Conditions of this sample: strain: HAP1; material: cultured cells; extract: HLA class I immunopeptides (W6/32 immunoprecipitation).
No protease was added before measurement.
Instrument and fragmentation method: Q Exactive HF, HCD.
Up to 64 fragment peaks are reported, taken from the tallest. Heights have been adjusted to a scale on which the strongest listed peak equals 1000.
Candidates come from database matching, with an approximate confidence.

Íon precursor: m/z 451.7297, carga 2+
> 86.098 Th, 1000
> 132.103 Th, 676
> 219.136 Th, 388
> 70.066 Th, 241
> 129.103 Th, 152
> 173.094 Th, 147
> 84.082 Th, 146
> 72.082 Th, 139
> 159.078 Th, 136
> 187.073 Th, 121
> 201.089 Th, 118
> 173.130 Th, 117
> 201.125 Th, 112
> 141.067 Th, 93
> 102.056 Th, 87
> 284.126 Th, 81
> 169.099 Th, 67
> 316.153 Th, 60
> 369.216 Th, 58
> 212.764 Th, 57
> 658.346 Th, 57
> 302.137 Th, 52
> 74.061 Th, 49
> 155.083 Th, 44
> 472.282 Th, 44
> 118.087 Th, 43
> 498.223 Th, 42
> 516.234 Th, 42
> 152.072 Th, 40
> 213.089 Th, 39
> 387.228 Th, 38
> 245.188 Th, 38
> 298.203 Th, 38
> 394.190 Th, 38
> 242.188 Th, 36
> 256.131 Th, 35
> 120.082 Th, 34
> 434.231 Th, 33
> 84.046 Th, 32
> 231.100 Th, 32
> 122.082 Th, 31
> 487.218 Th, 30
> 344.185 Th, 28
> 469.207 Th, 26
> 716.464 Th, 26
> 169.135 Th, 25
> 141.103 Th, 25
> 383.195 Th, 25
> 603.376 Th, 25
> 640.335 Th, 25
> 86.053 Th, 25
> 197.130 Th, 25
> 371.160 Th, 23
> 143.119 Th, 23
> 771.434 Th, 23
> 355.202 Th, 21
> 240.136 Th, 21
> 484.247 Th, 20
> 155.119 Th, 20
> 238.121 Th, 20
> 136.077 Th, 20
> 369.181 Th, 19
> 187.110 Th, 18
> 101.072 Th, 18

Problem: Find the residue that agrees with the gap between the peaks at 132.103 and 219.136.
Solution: The step is 87.033; serine (S) has residue mass 87.032 and matches it.

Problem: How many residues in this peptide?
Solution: The peptide is 9 residues long.

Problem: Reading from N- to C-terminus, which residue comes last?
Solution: L/I, that is, leucine or isoleucine.

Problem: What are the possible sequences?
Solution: AETVDPASL
Est. probability: 99%

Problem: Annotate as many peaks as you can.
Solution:
132.10 → y1
219.14 → y2
387.23 → y4
201.09 → b2
302.14 → b3
516.23 → b5
201.13 → y2-H2O
369.22 → y4-H2O
484.25 → y5-H2O
284.13 → b3-H2O
383.20 → b4-H2O
498.22 → b5-H2O
173.09 → a2
141.07 → int AS-H2O
141.10 → int PA-CO
159.08 → int AS
169.10 → int PA
213.09 → int DP
231.10 → int ET
238.12 → int PAS-H2O
256.13 → int PAS
316.15 → int TVD
371.16 → int DPAS
70.07 → P immonium
72.08 → V immonium
74.06 → T immonium
84.05 → E-H2O immonium
86.10 → L/I immonium
102.06 → E immonium